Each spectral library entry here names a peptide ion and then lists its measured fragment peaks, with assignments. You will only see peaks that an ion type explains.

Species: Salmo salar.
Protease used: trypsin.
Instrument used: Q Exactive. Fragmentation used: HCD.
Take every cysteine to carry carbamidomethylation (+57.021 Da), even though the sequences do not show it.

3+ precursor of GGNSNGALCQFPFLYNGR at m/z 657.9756
101.0711=11% <Q immonium>;120.0809=100% <F immonium>;133.0430=18% <C(cam) immonium>;136.0757=5% <Y immonium>;
158.0921=5% <y1-NH3>;172.0712=3% <GN internal>;175.1189=9% <y1>;217.1337=29% <FP-CO internal>;
229.0935=4% <b3>;245.1279=17% <FP internal>;289.0965=20% <CQ internal>;329.1579=5% <y3-NH3>;
346.1819=8% <y3>;358.2116=7% <PFL internal>;402.1798=7% <LCQ internal>;433.7307=14% <y7²⁺>;
470.1603=4% <b6-NH3>;509.2447=28% <y4>;541.1993=7% <b7-NH3>;622.3301=31% <y5>;
654.2905=4% <b8-NH3>;671.3104=4% <b8>;769.3988=24% <y6>;849.4263=3% <y7-NH3>;
866.4521=86% <y7>;1013.5108=7% <y8>
Estimated probability: 99%

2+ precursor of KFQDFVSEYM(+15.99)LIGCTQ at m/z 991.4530
101.0716=5% <Q immonium>;120.0812=13% <F immonium>;130.0500=18% <y1-NH3>;133.0432=8% <C(cam) immonium>;
136.0757=26% <Y immonium>;147.0764=35% <y1>;171.1129=9% <IG internal>;199.1800=5% <LI-CO internal>;
218.0594=8% <GC internal>;227.1760=7% <LI internal>;230.1130=38% <y2-H2O>;231.0954=8% <y2-NH3>;
248.1241=100% <y2>;262.0854=8% <CT internal>;276.1351=12% <FQ internal>;319.1053=8% <GCT internal>;
331.1441=7% <IGC internal>;404.2287=5% <b3>;408.1499=8% <y3>;447.1631=14% <y4-H2O>;
465.1757=12% <y4>;578.2592=7% <y5>;646.2863=8% <b10²⁺>;666.3225=8% <b5>;
702.8258=7% <b11²⁺>;765.3875=16% <b6>;981.4687=9% <b8>;1144.5359=10% <b9>
Estimated probability: 99%

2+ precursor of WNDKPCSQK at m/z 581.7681
101.0717=3% <Q immonium>;129.1024=36% <y1-H2O>;130.0863=14% <y1-NH3>;147.1129=21% <y1>;
159.0917=100% <W immonium>;230.0967=4% <PC-CO internal>;244.1300=6% <DK internal>;258.0900=8% <PC internal>;
258.1444=6% <y2-NH3>;275.1711=5% <y2>;284.1029=24% <b2-NH3>;301.1298=8% <b2>;
345.1227=6% <PCS internal>;362.2025=11% <y3>;399.1285=9% <b3-NH3>;473.1785=5% <PCSQ internal>;
488.7288=13% <y8²⁺>;499.7079=3% <b8-H2O²⁺>;522.2330=6% <y4>;527.2263=6% <b4-NH3>;
573.2525=16% <prec-NH3²⁺>;601.2748=4% <y5-H2O>;602.2658=5% <y5-NH3>;619.2870=69% <y5>;
747.3801=11% <y6>;862.4073=16% <y7>;959.4156=4% <y8-NH3>;960.4264=4% <y8-NH3 iso1>
Estimated probability: 99%